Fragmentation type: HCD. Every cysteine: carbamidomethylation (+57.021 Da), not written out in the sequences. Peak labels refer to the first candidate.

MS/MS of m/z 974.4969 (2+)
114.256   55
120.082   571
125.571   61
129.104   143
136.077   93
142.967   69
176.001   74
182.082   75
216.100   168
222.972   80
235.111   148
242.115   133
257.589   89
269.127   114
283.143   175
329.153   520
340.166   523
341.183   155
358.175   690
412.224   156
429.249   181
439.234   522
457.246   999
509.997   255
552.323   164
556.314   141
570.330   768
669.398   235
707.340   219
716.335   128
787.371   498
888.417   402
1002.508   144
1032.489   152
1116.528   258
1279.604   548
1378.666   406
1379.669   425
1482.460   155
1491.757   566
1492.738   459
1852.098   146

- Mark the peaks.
  b_6 = 457.25 | b_7 = 570.33 | b_5 = 358.18 | imm. F = 120.08 | y_12 = 1491.76 | y_10 = 1279.60 | b_5-H2O = 340.17 | b_6-H2O = 439.23 | y_2 = 329.15 | y_6 = 787.37 | y_11 isotope = 1379.67 | y_11 = 1378.67 | y_7 = 888.42 | y_9 = 1116.53 | b_8 = 669.40 | a_6 = 429.25 | b_3 = 216.10 | b_7-H2O = 552.32 | internal-SF = 235.11 | b_4-H2O = 269.13 | imm. Y = 136.08 | y_1 = 182.08

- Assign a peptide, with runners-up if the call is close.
  GSAAAVIVYDITKQDSFY
Match probability: 99%

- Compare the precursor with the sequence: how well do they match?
  The m/z calculates to 974.4886, so the error is +8.6 ppm.

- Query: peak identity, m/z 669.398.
  Peak m/z 669.398 -> b_8: the first 8 residues (GSAAAVIV), charge 1+.

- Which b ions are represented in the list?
  b3, b5, b6, b7 and b8.

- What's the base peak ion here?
  The ion b_6 gives the peak at m/z 457.246; it corresponds to the first 6 residues (GSAAAV), charge 1+.